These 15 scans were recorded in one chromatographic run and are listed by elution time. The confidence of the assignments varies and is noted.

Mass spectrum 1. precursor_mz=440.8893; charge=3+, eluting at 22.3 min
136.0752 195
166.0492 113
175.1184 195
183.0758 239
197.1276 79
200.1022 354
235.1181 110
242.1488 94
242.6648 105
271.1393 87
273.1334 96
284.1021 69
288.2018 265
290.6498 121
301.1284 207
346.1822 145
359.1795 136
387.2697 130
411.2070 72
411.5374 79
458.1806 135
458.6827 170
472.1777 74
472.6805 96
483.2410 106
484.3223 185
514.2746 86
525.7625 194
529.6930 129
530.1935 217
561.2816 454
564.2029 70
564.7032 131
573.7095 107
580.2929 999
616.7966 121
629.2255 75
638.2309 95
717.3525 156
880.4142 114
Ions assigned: 136.0752 [Y immonium], 175.1184 [y1], 183.0758 [b2-NH3], 200.1022 [b2], 235.1181 [internal-HP], 242.1488 [internal-AAV], 271.1393 [b3], 273.1334 [internal-YH-CO], 290.6498 [y6++], 301.1284 [internal-YH], 346.1822 [y4], 359.1795 [y7++], 483.2410 [y5], 525.7625 [y10++], 561.2816 [y11++], 580.2929 [y6], 616.7966 [y12-NH3++], 717.3525 [y7], 880.4142 [y8]
Assignment: AQAAVYHPHGGGR [near certain]

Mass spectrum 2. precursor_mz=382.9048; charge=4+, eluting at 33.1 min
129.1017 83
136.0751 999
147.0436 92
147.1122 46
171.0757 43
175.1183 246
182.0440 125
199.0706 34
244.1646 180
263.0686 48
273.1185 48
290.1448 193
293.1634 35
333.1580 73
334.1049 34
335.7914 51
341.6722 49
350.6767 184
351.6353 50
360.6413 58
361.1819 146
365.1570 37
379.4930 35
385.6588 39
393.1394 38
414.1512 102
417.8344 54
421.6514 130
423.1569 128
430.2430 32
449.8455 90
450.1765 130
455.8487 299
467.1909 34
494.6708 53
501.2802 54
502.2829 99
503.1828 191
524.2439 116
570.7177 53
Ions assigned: 136.0751 [Y immonium], 175.1183 [y1], 273.1185 [y2-NH3], 290.1448 [y2], 361.1819 [y3], 379.4930 [y9+++], 393.1394 [b3], 414.1512 [y7-H2O++], 417.8344 [y10+++], 423.1569 [y7++], 455.8487 [y11+++], 494.6708 [b8-NH3++], 503.1828 [b8++], 524.2439 [y4]
Assignment: YNDKYPADYADR with a calcium ion in place of two protons (+37.947 Da) (unlocalised) [very likely]

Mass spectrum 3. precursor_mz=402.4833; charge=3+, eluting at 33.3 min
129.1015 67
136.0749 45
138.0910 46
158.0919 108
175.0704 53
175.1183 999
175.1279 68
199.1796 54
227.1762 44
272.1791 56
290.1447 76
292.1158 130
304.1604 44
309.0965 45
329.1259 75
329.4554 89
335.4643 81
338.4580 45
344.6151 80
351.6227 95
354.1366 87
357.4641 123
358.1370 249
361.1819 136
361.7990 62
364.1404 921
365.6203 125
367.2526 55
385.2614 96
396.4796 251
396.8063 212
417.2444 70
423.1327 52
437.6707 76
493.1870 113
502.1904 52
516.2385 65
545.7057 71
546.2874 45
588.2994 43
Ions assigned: 158.0919 [y1-NH3], 175.0704 [a2], 175.1183 [y1], 290.1447 [y2], 292.1158 [y7+++], 361.1819 [y3], 364.1404 [y9+++], 396.4796 [parent-H2O+++], 396.8063 [parent-NH3+++], 437.6707 [y7++], 493.1870 [y8-H2O++], 502.1904 [y8++], 545.7057 [y9++]
Assignment: DSEQFAEADR and a calcium ion in place of two protons (+37.947 Da), position not fixed by the fragments [very likely]

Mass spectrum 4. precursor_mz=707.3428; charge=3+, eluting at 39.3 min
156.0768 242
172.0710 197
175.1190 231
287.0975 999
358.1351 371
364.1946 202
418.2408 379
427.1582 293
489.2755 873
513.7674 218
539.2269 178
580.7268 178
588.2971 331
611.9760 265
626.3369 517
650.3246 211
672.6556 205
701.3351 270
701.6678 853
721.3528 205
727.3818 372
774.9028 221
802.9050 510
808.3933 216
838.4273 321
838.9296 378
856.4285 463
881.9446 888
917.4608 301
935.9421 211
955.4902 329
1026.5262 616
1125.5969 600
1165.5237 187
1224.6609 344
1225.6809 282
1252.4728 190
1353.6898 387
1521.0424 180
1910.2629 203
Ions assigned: 172.0710 [internal-GN], 175.1190 [y1], 287.0975 [b3], 358.1351 [b4], 364.1946 [y7++], 418.2408 [y4], 427.1582 [b5-H2O], 489.2755 [y5], 513.7674 [y10++], 539.2269 [b12-NH3++], 611.9760 [y19+++], 626.3369 [y6], 701.3351 [parent-H2O+++], 701.6678 [parent-NH3+++], 727.3818 [y7], 802.9050 [y16++], 838.4273 [y17++], 838.9296 [y17++ iso1], 856.4285 [y8], 881.9446 [y18++], 917.4608 [y19++], 935.9421 [b20-H2O++], 955.4902 [y9], 1026.5262 [y10], 1125.5969 [y11], 1165.5237 [b13], 1224.6609 [y12], 1353.6898 [y13]
Assignment: N(deam)GNASAGGHEVVAVETHAVSGR [likely] or NGN(deam)ASAGGHEVVAVETHAVSGR [long shot]
The site of the modification is ambiguous.

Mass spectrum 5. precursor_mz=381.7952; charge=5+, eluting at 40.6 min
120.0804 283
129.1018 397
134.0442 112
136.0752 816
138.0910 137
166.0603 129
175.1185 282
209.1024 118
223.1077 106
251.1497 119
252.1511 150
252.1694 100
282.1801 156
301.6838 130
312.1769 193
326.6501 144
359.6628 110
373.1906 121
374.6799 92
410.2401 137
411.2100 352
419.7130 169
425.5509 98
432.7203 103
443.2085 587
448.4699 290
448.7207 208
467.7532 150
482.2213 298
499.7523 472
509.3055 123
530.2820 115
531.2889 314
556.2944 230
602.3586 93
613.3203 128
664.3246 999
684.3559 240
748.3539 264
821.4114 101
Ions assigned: 120.0804 [F immonium], 136.0752 [Y immonium], 175.1185 [y1], 312.1769 [y2], 374.6799 [y6++], 411.2100 [y7-CH4SO++], 425.5509 [y10+++], 443.2085 [y7++], 467.7532 [y8-CH4SO++], 499.7523 [y8++], 530.2820 [y4], 531.2889 [y4 iso1], 556.2944 [y9++], 613.3203 [y5-CH4SO], 684.3559 [y6-CH4SO], 748.3539 [y6], 821.4114 [y7-CH4SO]
Assignment: LDKEGSYIIHAM(ox)AFHR with an M+1 precursor [near certain]

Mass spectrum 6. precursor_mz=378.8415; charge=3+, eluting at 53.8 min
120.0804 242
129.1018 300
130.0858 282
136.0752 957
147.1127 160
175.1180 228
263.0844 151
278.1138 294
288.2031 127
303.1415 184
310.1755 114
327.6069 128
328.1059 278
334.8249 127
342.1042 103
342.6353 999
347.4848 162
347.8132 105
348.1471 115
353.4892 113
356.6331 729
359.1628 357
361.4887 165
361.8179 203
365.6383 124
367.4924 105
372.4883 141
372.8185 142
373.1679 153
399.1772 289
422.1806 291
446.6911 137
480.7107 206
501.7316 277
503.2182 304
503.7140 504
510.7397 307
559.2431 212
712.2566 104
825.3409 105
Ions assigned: 129.1018 [y1-H2O], 130.0858 [y1-NH3], 136.0752 [Y immonium], 147.1127 [y1], 310.1755 [y2], 373.1679 [parent-NH3+++], 501.7316 [y8-H2O++], 510.7397 [y8++], 712.2566 [b6], 825.3409 [b7]
Assignment: NPYVAELYK plus a calcium ion in place of two protons (+37.947 Da), site not determined [very likely]

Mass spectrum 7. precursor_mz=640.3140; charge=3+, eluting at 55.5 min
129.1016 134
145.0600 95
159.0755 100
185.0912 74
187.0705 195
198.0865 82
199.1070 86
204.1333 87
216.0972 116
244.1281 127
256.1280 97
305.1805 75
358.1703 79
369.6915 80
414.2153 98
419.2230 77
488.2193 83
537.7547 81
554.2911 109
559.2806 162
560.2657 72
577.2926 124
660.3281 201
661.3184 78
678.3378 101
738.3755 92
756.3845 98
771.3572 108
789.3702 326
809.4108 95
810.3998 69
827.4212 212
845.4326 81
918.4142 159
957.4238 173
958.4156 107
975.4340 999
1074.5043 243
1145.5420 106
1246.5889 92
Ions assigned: none made
Assignment: unidentified

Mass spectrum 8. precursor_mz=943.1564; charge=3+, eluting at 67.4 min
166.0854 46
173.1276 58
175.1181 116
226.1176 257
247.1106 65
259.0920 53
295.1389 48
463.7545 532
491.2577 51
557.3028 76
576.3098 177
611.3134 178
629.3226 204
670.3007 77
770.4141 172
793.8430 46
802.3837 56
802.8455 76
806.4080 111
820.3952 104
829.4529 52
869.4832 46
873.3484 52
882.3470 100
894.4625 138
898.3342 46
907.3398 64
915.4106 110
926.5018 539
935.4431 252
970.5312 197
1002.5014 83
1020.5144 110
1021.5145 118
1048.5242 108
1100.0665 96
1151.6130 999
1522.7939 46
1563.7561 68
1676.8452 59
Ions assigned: 175.1181 [y1], 226.1176 [internal-QP], 259.0920 [internal-EE], 463.7545 [y8++], 491.2577 [y4], 576.3098 [y10++], 611.3134 [b7-H2O], 629.3226 [b7], 670.3007 [internal-PQSVEE], 806.4080 [b9-NH3], 829.4529 [y7], 894.4625 [b10], 926.5018 [y8], 1100.0665 [y20++], 1151.6130 [y10], 1522.7939 [y13], 1563.7561 [b16], 1676.8452 [b17]
Assignment: LATGTGQPPAPQSVEEIPQPPLQQSTR [very likely]

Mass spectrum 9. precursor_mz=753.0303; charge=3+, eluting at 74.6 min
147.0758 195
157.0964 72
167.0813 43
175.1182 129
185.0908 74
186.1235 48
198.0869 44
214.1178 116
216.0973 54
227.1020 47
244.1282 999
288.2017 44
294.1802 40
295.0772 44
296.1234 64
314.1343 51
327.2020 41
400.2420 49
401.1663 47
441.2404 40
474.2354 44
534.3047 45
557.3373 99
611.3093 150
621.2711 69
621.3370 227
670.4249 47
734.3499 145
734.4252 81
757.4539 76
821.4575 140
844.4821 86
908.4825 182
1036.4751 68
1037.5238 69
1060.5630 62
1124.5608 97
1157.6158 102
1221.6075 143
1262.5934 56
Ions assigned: 157.0964 [internal-SP-CO], 167.0813 [internal-SP-H2O], 175.1182 [y1], 185.0908 [internal-SP], 186.1235 [a2], 198.0869 [internal-SQ-H2O], 214.1178 [b2], 216.0973 [internal-SQ], 288.2017 [y2], 295.0772 [internal-MM(diox)], 296.1234 [internal-PSE-H2O], 314.1343 [internal-PSE], 327.2020 [b3], 401.1663 [internal-SPSE], 534.3047 [y4], 557.3373 [y5-CH4SO], 611.3093 [y11++], 621.2711 [b5], 621.3370 [y5], 670.4249 [y6-CH4SO], 734.3499 [b6], 734.4252 [y6], 757.4539 [y7-CH4SO], 821.4575 [y7], 844.4821 [y8-CH4SO], 908.4825 [y8], 1036.4751 [b9], 1037.5238 [y9], 1060.5630 [y10-CH4SO], 1124.5608 [y10], 1157.6158 [y11-CH4SO], 1221.6075 [y11]
Assignment: VNIMM(diox)ISQSPSESSISM(ox)VLR [toss-up] or VNIM(diox)MISQSPSESSISM(ox)VLR [toss-up]
The site of the modification is ambiguous.

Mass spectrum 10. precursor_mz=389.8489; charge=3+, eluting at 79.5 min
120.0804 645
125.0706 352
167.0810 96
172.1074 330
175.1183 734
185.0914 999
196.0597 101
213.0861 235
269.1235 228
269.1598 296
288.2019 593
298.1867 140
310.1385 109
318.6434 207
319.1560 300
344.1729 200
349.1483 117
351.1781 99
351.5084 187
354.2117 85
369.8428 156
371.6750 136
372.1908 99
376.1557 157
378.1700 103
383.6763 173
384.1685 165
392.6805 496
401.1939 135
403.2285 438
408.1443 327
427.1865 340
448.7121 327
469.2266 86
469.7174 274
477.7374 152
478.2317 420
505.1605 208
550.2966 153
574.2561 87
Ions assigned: 120.0804 [F immonium], 175.1183 [y1], 185.0914 [a2], 213.0861 [b2], 269.1235 [internal-PGN], 288.2019 [y2], 310.1385 [b3], 319.1560 [y8+++], 344.1729 [y5++], 349.1483 [b4-H2O], 351.5084 [y9+++], 392.6805 [y6-NH3++], 401.1939 [y6++], 427.1865 [y3], 469.2266 [y8-H2O++], 469.7174 [y8-NH3++], 478.2317 [y8++], 574.2561 [y4]
Assignment: DPPGNIFDIR with an aluminium ion in place of three protons (+23.958 Da) (unlocalised) [very likely]

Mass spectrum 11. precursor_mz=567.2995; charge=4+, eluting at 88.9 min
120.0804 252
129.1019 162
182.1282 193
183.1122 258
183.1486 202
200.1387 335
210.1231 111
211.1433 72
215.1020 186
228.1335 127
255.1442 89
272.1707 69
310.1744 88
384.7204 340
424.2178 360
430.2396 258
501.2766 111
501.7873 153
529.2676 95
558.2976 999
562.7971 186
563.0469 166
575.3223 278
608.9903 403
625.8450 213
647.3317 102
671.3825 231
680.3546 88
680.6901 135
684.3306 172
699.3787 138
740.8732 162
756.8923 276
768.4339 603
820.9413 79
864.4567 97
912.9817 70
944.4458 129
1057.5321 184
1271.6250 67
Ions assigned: none made
Assignment: unknown

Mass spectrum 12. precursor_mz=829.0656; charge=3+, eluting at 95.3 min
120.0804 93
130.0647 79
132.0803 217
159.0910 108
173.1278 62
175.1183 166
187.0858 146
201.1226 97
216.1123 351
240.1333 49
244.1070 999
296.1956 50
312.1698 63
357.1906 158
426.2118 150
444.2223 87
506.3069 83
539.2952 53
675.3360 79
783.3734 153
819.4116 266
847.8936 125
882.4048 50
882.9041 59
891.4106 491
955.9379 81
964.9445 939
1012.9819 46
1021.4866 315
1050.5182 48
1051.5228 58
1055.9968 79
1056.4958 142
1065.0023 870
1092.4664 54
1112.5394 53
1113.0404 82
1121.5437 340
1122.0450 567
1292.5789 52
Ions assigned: 120.0804 [F immonium], 159.0910 [W immonium], 173.1278 [internal-LS-CO], 175.1183 [y1], 201.1226 [internal-LS], 216.1123 [a2], 244.1070 [b2], 357.1906 [b3], 426.2118 [b4-H2O], 444.2223 [b4], 506.3069 [y4], 539.2952 [b5-H2O], 675.3360 [y11++], 783.3734 [y13++], 819.4116 [y6-H2O], 847.8936 [y14++], 882.4048 [y15-H2O++], 882.9041 [y15-NH3++], 891.4106 [y15++], 955.9379 [y16-H2O++], 964.9445 [y16++], 1012.9819 [y17-NH3++], 1021.4866 [y17++], 1055.9968 [y18-H2O++], 1056.4958 [y18-NH3++], 1065.0023 [y18++], 1112.5394 [y19-H2O++], 1113.0404 [y19-NH3++], 1121.5437 [y19++], 1122.0450 [y19++ iso1]
Assignment: GWLSLFSESENAGNRW(ox)EFLAR [likely]

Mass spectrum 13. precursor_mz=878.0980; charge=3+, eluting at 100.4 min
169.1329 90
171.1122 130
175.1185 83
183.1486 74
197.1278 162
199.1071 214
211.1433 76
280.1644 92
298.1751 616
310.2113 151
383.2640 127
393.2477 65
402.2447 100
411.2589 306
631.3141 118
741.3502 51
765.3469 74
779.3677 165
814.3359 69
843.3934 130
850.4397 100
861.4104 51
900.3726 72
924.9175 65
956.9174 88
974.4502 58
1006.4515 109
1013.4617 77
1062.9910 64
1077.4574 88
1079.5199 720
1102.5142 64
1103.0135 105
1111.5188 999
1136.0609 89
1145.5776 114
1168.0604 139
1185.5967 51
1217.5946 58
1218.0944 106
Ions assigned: 169.1329 [internal-PV-CO], 171.1122 [a2], 175.1185 [y1], 183.1486 [internal-LP-CO], 197.1278 [internal-PV], 199.1071 [b2], 211.1433 [internal-LP], 280.1644 [b3-H2O], 298.1751 [b3], 310.2113 [internal-PVL], 383.2640 [a4], 393.2477 [b4-H2O], 402.2447 [y3], 411.2589 [b4], 631.3141 [y5], 843.3934 [y7], 900.3726 [y16++], 924.9175 [y17-CH4SO++], 956.9174 [y17++], 974.4502 [y18-CH4SO++], 1006.4515 [y18++], 1013.4617 [y9-CH4SO], 1062.9910 [y19++], 1077.4574 [y9], 1079.5199 [y20-CH4SO++], 1102.5142 [y20-H2O++], 1103.0135 [y20-NH3++], 1111.5188 [y20++], 1136.0609 [y21-CH4SO++], 1168.0604 [y21++], 1185.5967 [y22-CH4SO++], 1217.5946 [y22++], 1218.0944 [y22++ iso1]
Assignment: TPVLPIVLSAENLADSM(ox)PDNDNIR and a sodium ion in place of a proton (+21.982 Da), position not fixed by the fragments [very likely]

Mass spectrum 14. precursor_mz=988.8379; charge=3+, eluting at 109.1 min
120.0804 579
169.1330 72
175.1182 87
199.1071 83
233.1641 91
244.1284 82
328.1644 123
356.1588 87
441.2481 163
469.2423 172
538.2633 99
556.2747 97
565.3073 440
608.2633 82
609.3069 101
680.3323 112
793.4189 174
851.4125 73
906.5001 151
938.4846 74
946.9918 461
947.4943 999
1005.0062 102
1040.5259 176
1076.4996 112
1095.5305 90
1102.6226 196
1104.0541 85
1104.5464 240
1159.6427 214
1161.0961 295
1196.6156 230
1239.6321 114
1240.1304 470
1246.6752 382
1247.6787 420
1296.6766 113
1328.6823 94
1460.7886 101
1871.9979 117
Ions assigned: 120.0804 [F immonium], 175.1182 [y1], 199.1071 [a2], 244.1284 [internal-VSG], 356.1588 [b3-H2O], 469.2423 [b4-H2O], 556.2747 [b5-H2O], 565.3073 [y5], 680.3323 [y6], 793.4189 [y7], 906.5001 [y8], 1076.4996 [b10-H2O], 1095.5305 [y22-NH3++], 1102.6226 [y10], 1104.0541 [y22++], 1159.6427 [y11], 1239.6321 [y25++], 1246.6752 [y12], 1247.6787 [y12 iso1]
Assignment: EPFLSALQADPGGTVNVSGPVLLDGGLYR and a sodium ion in place of a proton (+21.982 Da), position not fixed by the fragments [toss-up]

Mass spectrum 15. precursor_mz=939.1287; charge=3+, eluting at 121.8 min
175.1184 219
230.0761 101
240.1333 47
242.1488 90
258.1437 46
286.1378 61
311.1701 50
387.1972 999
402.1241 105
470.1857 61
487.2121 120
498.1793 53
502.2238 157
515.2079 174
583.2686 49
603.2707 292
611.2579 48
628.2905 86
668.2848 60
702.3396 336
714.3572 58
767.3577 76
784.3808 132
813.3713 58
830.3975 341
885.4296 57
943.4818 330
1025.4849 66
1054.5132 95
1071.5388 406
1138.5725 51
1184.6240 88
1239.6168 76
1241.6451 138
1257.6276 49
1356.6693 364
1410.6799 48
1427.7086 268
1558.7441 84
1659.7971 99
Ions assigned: 175.1184 [y1], 230.0761 [b2], 240.1333 [internal-GVT-H2O], 242.1488 [internal-IQ], 258.1437 [internal-GVT], 286.1378 [internal-DGL], 387.1972 [y3], 402.1241 [b4], 487.2121 [a5], 498.1793 [b5-NH3], 502.2238 [y4], 515.2079 [b5], 603.2707 [y5], 628.2905 [b6], 668.2848 [b7-NH3], 702.3396 [y6], 714.3572 [y13++], 767.3577 [b8-NH3], 784.3808 [b8], 813.3713 [y7-NH3], 830.3975 [y7], 885.4296 [b9], 943.4818 [y8], 1025.4849 [b11-H2O], 1054.5132 [y9-NH3], 1071.5388 [y9], 1138.5725 [b12-H2O], 1184.6240 [y10], 1239.6168 [b13-H2O], 1241.6451 [y11], 1257.6276 [b13], 1356.6693 [y12], 1410.6799 [y13-NH3], 1427.7086 [y13], 1558.7441 [y14], 1659.7971 [y15]
Assignment: NDDGLLGVTASITMAN(deam)GIQLQVTDPDR [near certain]

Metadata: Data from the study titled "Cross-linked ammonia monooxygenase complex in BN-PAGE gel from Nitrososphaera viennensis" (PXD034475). Sample: Nitrososphaera viennensis EN76. Recorded for this sample: strain: EN76; material: membrane protein complex (ammonia monooxygenase band); treatment: DSSO cross-linking; medium: freshwater medium with ammonium chloride and pyruvate, continuous culture; extract: DDM membrane extract, BN-PAGE band 7. The protease here was trypsin. Spectra were acquired by HCD fragmentation; the instrument was Q Exactive HF.